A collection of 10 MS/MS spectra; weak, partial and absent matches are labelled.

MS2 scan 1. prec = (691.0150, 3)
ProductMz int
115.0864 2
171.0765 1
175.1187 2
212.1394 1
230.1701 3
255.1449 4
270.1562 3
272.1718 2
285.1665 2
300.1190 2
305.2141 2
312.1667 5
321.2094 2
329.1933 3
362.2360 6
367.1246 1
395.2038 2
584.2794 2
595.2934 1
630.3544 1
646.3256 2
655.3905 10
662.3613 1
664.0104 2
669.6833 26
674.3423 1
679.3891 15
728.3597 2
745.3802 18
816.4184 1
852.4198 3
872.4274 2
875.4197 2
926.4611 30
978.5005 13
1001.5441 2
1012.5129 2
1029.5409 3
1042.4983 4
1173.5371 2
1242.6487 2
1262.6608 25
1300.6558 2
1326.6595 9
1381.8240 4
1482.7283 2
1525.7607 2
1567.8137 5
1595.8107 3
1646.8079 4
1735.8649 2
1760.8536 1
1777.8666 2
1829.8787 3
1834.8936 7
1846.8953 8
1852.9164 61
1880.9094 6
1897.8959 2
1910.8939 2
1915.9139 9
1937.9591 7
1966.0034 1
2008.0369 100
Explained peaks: 175.1187 [y1 +R], 272.1718 [y2 +P], 329.1933 [y3 +G], 872.4274 [y8], 1042.4983 [y10 +P(ox)G], 1326.6595 [y13 +AGR], 362.2360 [b1 +(tmtpro)-G], 630.3544 [b4 +PNG], 745.3802 [b5 +D], 816.4184 [b6 +A], 1029.5409 [b8 +GR], 1482.7283 [b13], 1595.8107 [b14 +L], 255.1449 [y2-NH3], 312.1667 [y3-NH3], 679.3891 [y7-CH4SO], 978.5005 [y10-CH4SO], 1262.6608 [y13-CH4SO], 728.3597 [b5-NH3], 1012.5129 [b8-NH3], 1735.8649 [b16-CH4SO], 1001.5441 [a8], 1567.8137 [a14], 669.6833 [prec-CH4SO 3+], 305.2141 [cleaved tag]
Possible sequences:
1) (tmtpro)-GPNGDAGRP(ox)GEPGLM(ox)GPR | 65%

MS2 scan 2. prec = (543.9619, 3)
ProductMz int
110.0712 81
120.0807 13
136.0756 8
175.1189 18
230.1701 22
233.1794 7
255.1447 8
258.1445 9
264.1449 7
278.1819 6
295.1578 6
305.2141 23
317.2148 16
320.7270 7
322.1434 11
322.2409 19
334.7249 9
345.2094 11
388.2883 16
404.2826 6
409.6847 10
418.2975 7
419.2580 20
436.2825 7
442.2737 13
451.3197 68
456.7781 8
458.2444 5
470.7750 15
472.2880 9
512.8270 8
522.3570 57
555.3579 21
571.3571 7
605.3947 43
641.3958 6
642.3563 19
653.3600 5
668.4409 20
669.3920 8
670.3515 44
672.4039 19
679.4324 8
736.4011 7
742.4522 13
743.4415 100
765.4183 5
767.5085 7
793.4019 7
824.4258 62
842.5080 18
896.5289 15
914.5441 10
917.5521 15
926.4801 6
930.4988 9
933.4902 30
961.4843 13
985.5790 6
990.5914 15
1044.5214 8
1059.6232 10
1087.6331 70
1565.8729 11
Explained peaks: 451.3197 [y1 +K(tmtpro)], 522.3570 [y2 +A], 669.3920 [y3 +M(ox)], 670.3515 [b2 +(tmtpro)-W(diox)F], 824.4258 [b4 +PG], 961.4843 [b5 +H], 605.3947 [y3-CH4SO], 742.4522 [y4-CH4SO], 896.5289 [y6-CH4SO], 1044.5214 [b6-CH4SO], 642.3563 [a2], 933.4902 [a5], 110.0712 [Imm-H], 120.0807 [Imm-F], 305.2141 [cleaved tag]
Possible sequences:
1) (tmtpro)-W(diox)FPGHM(ox)AK(tmtpro) | 90%
Bond coverage: 5 of 7
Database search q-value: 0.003
Residues whose order the peaks leave open: W1-F2, P3-G4

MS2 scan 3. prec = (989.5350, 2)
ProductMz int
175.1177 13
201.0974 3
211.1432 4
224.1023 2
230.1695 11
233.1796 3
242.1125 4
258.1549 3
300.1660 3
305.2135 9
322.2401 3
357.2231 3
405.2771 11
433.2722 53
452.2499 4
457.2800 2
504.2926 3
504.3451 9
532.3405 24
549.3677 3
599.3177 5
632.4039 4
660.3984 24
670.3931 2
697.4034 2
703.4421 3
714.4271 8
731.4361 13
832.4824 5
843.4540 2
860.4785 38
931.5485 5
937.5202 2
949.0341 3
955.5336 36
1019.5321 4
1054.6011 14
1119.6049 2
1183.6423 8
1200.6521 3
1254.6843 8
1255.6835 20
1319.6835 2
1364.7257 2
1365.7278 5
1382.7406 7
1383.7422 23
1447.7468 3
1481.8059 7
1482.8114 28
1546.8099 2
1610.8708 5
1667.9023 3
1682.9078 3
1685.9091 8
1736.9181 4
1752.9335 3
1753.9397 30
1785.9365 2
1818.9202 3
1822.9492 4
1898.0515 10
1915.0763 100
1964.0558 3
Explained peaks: 175.1177 [y1 +R], 1019.5321 [y9], 433.2722 [b1 +(tmtpro)-Q], 532.3405 [b2 +V], 660.3984 [b3 +Q], 731.4361 [b4 +A], 860.4785 [b5 +E], 1200.6521 [b9], 258.1549 [y2-CH4SO], 357.2231 [y3-CH4SO], 504.2926 [y4-CH4SO], 714.4271 [y6-CH4SO], 955.5336 [y9-CH4SO], 1054.6011 [y10-CH4SO], 1183.6423 [y11-CH4SO], 1254.6843 [y12-CH4SO], 1382.7406 [y13-CH4SO], 1481.8059 [y14-CH4SO], 843.4540 [b5-NH3], 1785.9365 [b14-H2O], 405.2771 [a1], 504.3451 [a2], 632.4039 [a3], 703.4421 [a4], 832.4824 [a5], 224.1023 [int PGS-H2O], 242.1125 [int PGS], 452.2499 [int PGSPI], 457.2800 [int PIFV], 599.3177 [int PGSPIF], 305.2135 [cleaved tag]
Possible sequences:
1) (tmtpro)-QVQAEVPGSPIFVM(ox)R | 75%
2) (tmtpro)-QVQAEVPGSP(ox)IFVMR | 10%

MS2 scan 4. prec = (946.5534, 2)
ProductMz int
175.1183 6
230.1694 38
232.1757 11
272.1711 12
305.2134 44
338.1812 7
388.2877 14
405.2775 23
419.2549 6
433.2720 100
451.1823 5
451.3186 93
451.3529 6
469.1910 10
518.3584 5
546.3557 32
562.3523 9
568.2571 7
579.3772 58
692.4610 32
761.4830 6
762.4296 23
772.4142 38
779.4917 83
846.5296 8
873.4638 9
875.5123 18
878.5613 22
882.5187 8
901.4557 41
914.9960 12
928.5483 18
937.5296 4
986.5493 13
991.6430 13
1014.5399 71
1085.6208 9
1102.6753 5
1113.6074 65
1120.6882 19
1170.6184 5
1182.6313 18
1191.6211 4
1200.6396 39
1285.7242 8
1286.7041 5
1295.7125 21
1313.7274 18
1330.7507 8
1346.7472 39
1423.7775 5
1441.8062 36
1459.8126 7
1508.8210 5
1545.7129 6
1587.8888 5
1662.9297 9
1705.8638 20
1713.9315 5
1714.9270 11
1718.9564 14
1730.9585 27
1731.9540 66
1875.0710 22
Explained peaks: 451.3186 [y1 +K(tmtpro)], 579.3772 [y2 +Q], 692.4610 [y3 +L], 779.4917 [y4 +S], 878.5613 [y5 +V], 991.6430 [y6 +L], 1120.6882 [y7 +E], 1346.7472 [y9 +ED(-h2o)], 433.2720 [b1 +(tmtpro)-Q], 546.3557 [b2 +L], 772.4142 [b4 +ED(-h2o)], 901.4557 [b5 +E], 1014.5399 [b6 +L], 1113.6074 [b7 +V], 1200.6396 [b8 +S], 1313.7274 [b9 +L], 562.3523 [y2-NH3], 761.4830 [y4-H2O], 1102.6753 [y7-H2O], 1182.6313 [b8-H2O], 1295.7125 [b9-H2O], 1423.7775 [b10-H2O], 405.2775 [a1], 518.3584 [a2], 873.4638 [a5], 986.5493 [a6], 1085.6208 [a7], 1285.7242 [a9], 469.1910 [int LED(-h2o)E], 305.2134 [cleaved tag]
Possible sequences:
1) (tmtpro)-QLED(-h2o)ELVSLQK(tmtpro) | 45%
2) (tmtpro)-QLE(-h2o)DELVSLQK(tmtpro) | 45%

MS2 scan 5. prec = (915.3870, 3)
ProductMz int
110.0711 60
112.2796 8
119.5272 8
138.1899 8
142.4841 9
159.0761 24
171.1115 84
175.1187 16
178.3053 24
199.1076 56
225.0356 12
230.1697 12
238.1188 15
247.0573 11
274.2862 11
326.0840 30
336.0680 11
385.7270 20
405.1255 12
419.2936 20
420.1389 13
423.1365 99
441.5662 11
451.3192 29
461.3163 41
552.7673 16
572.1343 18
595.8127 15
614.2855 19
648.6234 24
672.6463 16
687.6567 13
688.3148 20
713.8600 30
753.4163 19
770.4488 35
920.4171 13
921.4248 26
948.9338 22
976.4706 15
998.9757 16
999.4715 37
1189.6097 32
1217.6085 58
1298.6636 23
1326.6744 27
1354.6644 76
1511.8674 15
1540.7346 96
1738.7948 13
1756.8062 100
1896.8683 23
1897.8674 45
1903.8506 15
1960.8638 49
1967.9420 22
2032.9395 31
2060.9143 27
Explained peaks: 225.0356 [y2 +GC[+45.9877]], 326.0840 [y3 +T], 423.1365 [y4 +P], 572.1343 [y5 +C[+45.9877]], 461.3163 [b1 +[+304.2071]-R], 770.4488 [b4 +PPD], 385.7270 [b4 2+], 552.7673 [b8 2+], 1217.6085 [b9 +L], 1354.6644 [b10 +H], 1540.7346 [b12 +AD], 1756.8062 [b14 +TD], 1903.8506 [b15 +M[+15.9949]], 1960.8638 [b16 +G], 405.1255 [y4-H2O], 753.4163 [b4-NH3], 1738.7948 [b14-H2O], 1896.8683 [b16-CH4SO], 1189.6097 [a9], 1326.6744 [a10], 159.0761 [int TG], 171.1115 [int PT-CO], 199.1076 [int PT], 247.0573 [int C[+45.9877]P], 110.0711 [Imm-H], 1897.8674 [b16-CH4SO isotope]
Possible sequences:
1) [+304.2071]-RPPDAGGC[+45.9877]LHADTDM[+15.9949]GVLC[+45.9877]PTGC[+45.9877] | 90%

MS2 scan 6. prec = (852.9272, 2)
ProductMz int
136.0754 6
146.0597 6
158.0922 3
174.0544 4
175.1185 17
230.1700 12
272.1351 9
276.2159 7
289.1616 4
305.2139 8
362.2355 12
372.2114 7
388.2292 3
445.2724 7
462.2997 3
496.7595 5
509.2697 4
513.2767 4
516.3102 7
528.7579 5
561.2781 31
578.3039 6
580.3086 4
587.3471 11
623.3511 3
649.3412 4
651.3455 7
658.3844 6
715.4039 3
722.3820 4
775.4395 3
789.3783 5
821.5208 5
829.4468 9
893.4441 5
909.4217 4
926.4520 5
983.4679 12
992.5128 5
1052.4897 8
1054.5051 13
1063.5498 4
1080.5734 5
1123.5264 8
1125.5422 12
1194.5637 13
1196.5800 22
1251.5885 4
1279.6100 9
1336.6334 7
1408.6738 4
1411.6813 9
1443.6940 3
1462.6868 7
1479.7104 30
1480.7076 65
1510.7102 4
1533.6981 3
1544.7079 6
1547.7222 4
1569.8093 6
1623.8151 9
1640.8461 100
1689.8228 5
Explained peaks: 175.1185 [y1 +R], 289.1616 [y2 +N], 388.2292 [y3 +V], 578.3039 [y4 +W(kyn)], 649.3412 [y5 +A], 926.4520 [y7 +NY], 983.4679 [y8 +G], 1054.5051 [y9 +A], 1125.5422 [y10 +A], 1196.5800 [y11 +A], 362.2355 [b1 +(tmtpro)-G], 509.2697 [b2 +M(ox)], 580.3086 [b3 +A], 651.3455 [b4 +A], 722.3820 [b5 +A], 893.4441 [b7 +GN], 158.0922 [y1-NH3], 272.1351 [y2-NH3], 561.2781 [y4-NH3], 909.4217 [y7-NH3], 1279.6100 [y12-CH4SO], 445.2724 [b2-CH4SO], 516.3102 [b3-CH4SO], 587.3471 [b4-CH4SO], 658.3844 [b5-CH4SO], 715.4039 [b6-CH4SO], 829.4468 [b7-CH4SO], 992.5128 [b8-CH4SO], 1063.5498 [b9-CH4SO], 623.3511 [a4], 136.0754 [Imm-Y], 305.2139 [cleaved tag]
Possible sequences:
1) (tmtpro)-GM(ox)AAAGNYAW(kyn)VNR | 90%
Bond coverage: 12 of 12
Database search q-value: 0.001
Residues whose order the peaks leave open: none

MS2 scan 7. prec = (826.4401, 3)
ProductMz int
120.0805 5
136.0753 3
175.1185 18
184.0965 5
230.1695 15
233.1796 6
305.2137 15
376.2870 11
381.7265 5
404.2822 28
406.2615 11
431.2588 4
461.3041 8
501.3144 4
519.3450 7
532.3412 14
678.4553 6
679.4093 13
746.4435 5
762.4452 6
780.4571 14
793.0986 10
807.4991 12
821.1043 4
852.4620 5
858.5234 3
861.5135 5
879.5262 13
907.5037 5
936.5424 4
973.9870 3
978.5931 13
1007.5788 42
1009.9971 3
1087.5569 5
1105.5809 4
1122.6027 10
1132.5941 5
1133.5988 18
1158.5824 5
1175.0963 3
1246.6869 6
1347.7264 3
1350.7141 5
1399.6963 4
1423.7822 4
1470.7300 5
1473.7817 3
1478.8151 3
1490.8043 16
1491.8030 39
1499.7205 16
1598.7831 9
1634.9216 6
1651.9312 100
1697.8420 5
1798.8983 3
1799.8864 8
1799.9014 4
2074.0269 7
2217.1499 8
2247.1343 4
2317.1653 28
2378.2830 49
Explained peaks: 175.1185 [y1 +R], 678.4553 [y3 +AK[+304.2071]], 807.4991 [y4 +E], 936.5424 [y5 +E], 1007.5788 [y6 +A], 1122.6027 [y7 +D], 1350.7141 [y8 +K[+100.0160]], 1499.7205 [y9 +C[+45.9877]], 1598.7831 [y10 +V], 1697.8420 [y11 +V], 1798.8983 [y12 +T], 2074.0269 [y15 +GAF], 404.2822 [b1 +[+304.2071]-V], 461.3041 [b2 +G], 532.3412 [b3 +A], 679.4093 [b4 +F], 780.4571 [b5 +T], 879.5262 [b6 +V], 978.5931 [b7 +V], 1470.7300 [b10 +C[+45.9877]K[+100.0160]D], 1105.5809 [y7-NH3], 762.4452 [b5-H2O], 861.5135 [b6-H2O], 376.2870 [a1], 120.0805 [Imm-F], 305.2137 [cleaved tag], 1799.9014 [y12 isotope]
Possible sequences:
1) [+304.2071]-VGAFTVVC[+45.9877]K[+100.0160]DAEEAK[+304.2071]R | 40%

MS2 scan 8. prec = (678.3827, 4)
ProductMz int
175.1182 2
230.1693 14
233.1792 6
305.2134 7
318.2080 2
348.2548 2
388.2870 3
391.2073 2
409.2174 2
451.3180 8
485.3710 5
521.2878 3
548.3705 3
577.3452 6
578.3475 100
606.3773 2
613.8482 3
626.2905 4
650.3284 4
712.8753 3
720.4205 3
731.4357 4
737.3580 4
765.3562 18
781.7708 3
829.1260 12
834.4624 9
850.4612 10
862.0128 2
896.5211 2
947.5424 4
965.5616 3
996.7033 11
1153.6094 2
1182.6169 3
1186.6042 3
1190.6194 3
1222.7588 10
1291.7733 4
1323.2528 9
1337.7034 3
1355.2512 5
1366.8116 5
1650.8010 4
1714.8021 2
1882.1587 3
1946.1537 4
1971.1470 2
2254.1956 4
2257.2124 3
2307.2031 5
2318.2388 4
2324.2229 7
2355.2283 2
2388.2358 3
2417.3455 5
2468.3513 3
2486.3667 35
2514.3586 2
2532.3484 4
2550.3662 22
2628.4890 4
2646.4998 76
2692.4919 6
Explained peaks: 451.3180 [y1 +K(tmtpro)], 996.7033 [y3 +LK(tmtpro)], 1222.7588 [y5 +ED(-h2o)], 1366.8116 [y7 +GS], 1946.1537 [y9 +M(ox)K(tmtpro)], 521.2878 [b2 +(tmtpro)-SE], 650.3284 [b3 +E], 765.3562 [b4 +D], 1714.8021 [b10], 1291.7733 [y6-H2O], 1882.1587 [y9-CH4SO], 1650.8010 [b10-CH4SO], 737.3580 [a4], 305.2134 [cleaved tag]
Possible sequences:
1) (tmtpro)-SEEDM(ox)K(tmtpro)GSED(-h2o)LK(tmtpro)K(tmtpro) | 15%
2) (tmtpro)-SEEDM(ox)K(tmtpro)GSE(-h2o)DLK(tmtpro)K(tmtpro) | 15%
3) (tmtpro)-SEEDM(ox)K(tmtpro)GS(-h2o)EDLK(tmtpro)K(tmtpro) | 5%

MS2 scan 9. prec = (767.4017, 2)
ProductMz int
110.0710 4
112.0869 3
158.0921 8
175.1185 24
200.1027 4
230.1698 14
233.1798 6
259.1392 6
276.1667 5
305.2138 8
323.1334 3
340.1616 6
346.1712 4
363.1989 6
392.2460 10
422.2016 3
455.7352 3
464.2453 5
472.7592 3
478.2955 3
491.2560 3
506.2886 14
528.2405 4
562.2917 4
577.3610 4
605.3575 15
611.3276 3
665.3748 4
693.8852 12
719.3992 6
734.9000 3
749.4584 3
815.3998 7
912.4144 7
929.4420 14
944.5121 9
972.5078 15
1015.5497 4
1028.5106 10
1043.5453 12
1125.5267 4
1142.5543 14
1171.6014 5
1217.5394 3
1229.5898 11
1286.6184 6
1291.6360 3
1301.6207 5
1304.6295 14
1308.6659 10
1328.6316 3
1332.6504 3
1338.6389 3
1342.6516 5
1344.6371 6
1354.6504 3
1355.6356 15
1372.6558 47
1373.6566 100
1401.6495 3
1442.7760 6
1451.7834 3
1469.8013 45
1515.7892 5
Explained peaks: 175.1185 [y1 +R], 276.1667 [y2 +T], 363.1989 [y3 +S], 491.2560 [y4 +Q], 562.2917 [y5 +A], 815.3998 [y8 +D(-h2o)GV], 929.4420 [y9 +N], 1028.5106 [y10 +V], 1142.5543 [y11 +N], 392.2460 [b1 +(tmtpro)-S], 506.2886 [b2 +N], 605.3575 [b3 +V], 719.3992 [b4 +N], 972.5078 [b7 +D(-h2o)GV], 1043.5453 [b8 +A], 1171.6014 [b9 +Q], 158.0921 [y1-NH3], 259.1392 [y2-NH3], 346.1712 [y3-NH3], 912.4144 [y9-NH3], 1125.5267 [y11-NH3], 1342.6516 [b11-NH3], 478.2955 [a2], 577.3610 [a3], 944.5121 [a7], 1015.5497 [a8], 112.0869 [Imm-R-NH3], 305.2138 [cleaved tag]
Possible sequences:
1) (tmtpro)-SNVND(-h2o)GVAQSTR | 85%
Bond coverage: 9 of 11
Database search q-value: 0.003
Residues whose order the peaks leave open: D5-V7

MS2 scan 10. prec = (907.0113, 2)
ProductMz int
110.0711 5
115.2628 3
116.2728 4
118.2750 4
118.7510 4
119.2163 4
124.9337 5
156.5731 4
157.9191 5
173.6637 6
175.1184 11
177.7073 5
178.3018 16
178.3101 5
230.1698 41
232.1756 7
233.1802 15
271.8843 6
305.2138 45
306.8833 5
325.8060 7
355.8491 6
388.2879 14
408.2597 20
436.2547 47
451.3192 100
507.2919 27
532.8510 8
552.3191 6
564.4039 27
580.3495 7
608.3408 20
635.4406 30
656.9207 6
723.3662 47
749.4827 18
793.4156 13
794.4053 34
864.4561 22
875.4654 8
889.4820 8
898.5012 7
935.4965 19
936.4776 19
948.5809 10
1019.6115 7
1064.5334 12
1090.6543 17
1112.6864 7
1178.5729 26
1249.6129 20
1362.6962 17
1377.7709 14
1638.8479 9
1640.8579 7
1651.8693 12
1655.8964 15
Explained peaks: 451.3192 [y1 +K(tmtpro)], 564.4039 [y2 +I], 635.4406 [y3 +A], 749.4827 [y4 +N], 948.5809 [y6 +AQ], 1019.6115 [y7 +A], 1090.6543 [y8 +A], 1377.7709 [y11 +ATN(deam)], 436.2547 [b1 +(tmtpro)-M], 507.2919 [b2 +A], 608.3408 [b3 +T], 723.3662 [b4 +N(deam)], 794.4053 [b5 +A], 936.4776 [b7 +AA], 1064.5334 [b8 +Q], 1178.5729 [b9 +N], 1249.6129 [b10 +A], 1362.6962 [b11 +I], 408.2597 [a1], 580.3495 [a3], 898.5012 [prec-NH3 2+], 305.2138 [cleaved tag]
Possible sequences:
1) (tmtpro)-MATN(deam)AAAQNAIK(tmtpro) | 99%
Bond coverage: 11 of 11
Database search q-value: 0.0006
Residues whose order the peaks leave open: none

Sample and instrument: The sample under study is from Mus musculus. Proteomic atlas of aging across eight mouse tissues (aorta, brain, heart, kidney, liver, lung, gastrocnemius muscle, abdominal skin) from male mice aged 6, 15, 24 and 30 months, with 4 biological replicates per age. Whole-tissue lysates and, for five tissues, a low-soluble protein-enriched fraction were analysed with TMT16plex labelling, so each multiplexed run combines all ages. Enzymatic digestion was performed using trypsin. Instrument used: Orbitrap Fusion Lumos.